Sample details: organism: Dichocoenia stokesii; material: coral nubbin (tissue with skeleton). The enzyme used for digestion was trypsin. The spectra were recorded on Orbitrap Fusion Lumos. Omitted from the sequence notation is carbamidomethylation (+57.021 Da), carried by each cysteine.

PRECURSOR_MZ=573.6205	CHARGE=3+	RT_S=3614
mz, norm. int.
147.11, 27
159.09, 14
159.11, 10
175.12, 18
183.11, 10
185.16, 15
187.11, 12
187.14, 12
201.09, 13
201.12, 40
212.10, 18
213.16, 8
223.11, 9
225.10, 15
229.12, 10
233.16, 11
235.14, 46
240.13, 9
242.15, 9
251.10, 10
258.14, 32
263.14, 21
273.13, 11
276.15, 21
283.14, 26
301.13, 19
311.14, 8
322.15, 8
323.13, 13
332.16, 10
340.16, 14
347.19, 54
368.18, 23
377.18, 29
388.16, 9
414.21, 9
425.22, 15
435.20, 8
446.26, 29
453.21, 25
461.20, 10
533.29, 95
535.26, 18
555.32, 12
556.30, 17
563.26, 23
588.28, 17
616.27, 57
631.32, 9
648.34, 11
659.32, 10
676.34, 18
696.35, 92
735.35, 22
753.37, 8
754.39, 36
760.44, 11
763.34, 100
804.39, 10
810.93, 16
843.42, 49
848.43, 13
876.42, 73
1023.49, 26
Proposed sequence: DLSHYFLFYSVAEK
Probability: 0.99
Modified residues: none | Chemical formula: C83H115N17O23 | Explained intensity: 64% | Measured neutral mass: 1717.840 Da | Order not shown by the fragments: D1-L2, S3-H4
Ions assigned: y1 = 147.11 | int(SV-CO) = 159.11 | int(SV) = 187.11 | int(AE) = 201.09 | a2 = 201.12 | int(YS-CO) = 223.11 | int(SH) = 225.10 | b2 = 229.12 | int(YS) = 251.10 | y2-H2O = 258.14 | int(HY-CO) = 273.13 | y2 = 276.15 | int(YF-CO) = 283.14 | int(HY) = 301.13 | int(YF) = 311.14 | y3 = 347.19 | int(SHY) = 388.16 | b4-H2O = 435.20 | y4 = 446.26 | b4 = 453.21 | y5 = 533.29 | a5 = 588.28 | b5 = 616.27 | y6 = 696.35 | a6 = 735.35 | b6 = 763.34 | y7 = 843.42 | a7 = 848.43 | b7 = 876.42 | b8 = 1023.49